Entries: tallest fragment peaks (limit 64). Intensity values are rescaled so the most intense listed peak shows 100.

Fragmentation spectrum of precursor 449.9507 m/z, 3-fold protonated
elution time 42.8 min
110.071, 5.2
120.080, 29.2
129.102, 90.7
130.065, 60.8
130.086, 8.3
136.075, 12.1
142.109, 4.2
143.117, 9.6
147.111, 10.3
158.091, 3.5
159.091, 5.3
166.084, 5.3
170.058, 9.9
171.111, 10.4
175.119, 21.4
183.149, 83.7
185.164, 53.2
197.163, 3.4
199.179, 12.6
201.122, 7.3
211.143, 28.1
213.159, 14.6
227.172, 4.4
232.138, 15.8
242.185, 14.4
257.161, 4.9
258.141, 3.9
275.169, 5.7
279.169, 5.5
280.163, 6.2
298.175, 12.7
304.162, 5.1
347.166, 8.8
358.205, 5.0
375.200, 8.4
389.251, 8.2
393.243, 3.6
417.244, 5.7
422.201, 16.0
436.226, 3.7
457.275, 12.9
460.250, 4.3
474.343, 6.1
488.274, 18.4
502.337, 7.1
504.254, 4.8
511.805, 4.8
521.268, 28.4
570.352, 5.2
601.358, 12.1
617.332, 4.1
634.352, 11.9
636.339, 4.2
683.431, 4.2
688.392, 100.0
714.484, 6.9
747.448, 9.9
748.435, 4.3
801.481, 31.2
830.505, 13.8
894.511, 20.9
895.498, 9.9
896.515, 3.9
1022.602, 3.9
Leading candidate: VIIKFLIVM[+15.9949]QK
Confidence: 99%
Elemental formula: C65H114N14O14S | Calculated mass: 1346.8360 Da | Bond coverage: 9 of 10
Peak identities:
- 147.11: y(1)
- 275.17: y(2)
- 422.20: y(3)
- 521.27: y(4)
- 634.35: y(5)
- 747.45: y(6)
- 894.51: y(7)
- 1022.60: y(8)
- 511.81: y(8)^2+
- 213.16: b(2)
- 714.48: b(6)
- 601.36: b(10)^2+
- 129.10: y(1)-H2O
- 130.09: y(1)-NH3
- 258.14: y(2)-NH3
- 358.21: y(3)-CH4SO
- 457.28: y(4)-CH4SO
- 504.25: y(4)-NH3
- 617.33: y(5)-NH3
- 830.51: y(7)-CH4SO
- 185.16: a(2)
- 389.25: internal-IKF
- 502.34: internal-IIKF
- 120.08: F immonium

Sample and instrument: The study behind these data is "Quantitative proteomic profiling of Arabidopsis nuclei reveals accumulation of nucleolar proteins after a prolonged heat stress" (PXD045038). Sample source (organism): Arabidopsis thaliana. Percoll-gradient nuclei isolation from seedlings; nuclear proteins stacked in SDS-PAGE gel, in-gel trypsin digestion; nanoAcquity nanoLC coupled to Q Exactive Plus, data-dependent acquisition, label-free XIC quantification (Proline). enzyme=trypsin. MS/MS acquired on Q Exactive Plus.